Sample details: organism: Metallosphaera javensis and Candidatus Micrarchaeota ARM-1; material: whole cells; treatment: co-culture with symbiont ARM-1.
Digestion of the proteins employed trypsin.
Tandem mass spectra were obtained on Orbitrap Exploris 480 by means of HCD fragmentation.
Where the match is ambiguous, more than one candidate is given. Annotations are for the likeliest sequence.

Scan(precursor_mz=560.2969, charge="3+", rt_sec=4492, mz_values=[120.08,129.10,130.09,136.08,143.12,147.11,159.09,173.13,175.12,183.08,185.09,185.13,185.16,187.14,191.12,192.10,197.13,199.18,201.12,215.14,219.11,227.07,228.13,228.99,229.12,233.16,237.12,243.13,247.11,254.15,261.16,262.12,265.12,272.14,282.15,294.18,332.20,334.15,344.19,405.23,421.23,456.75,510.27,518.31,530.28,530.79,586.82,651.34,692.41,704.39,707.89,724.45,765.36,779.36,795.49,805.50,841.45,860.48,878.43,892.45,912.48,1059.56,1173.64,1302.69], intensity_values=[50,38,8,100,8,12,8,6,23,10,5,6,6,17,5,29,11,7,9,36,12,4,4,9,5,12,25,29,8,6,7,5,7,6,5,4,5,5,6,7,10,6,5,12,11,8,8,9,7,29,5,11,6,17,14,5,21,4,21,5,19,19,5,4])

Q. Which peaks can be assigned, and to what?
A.
- immonium F, 120.08
- immonium Y, 136.08
- immonium W, 159.09
- y1, 175.12
- int(TL-CO), 187.14
- int(FA-CO), 191.12
- int(TL-H2O), 197.13
- int(TL), 215.14
- int(FA), 219.11
- int(IF-CO), 233.16
- a2, 237.12
- int(LE), 243.13
- b2-H2O, 247.11
- int(IF), 261.16
- b2, 265.12
- int(IFA), 332.20
- y5-NH3++, 344.19
- y3, 405.23
- y6++, 421.23
- y7++, 456.75
- y4, 518.31
- y8++, 530.28
- y9++, 586.82
- y10++, 651.34
- y5, 704.39
- y11++, 707.89
- y6, 841.45
- y7, 912.48
- y8, 1059.56

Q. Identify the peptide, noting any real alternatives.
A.
- YTLEIFAHWLMVR (0.99)

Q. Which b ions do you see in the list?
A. b2.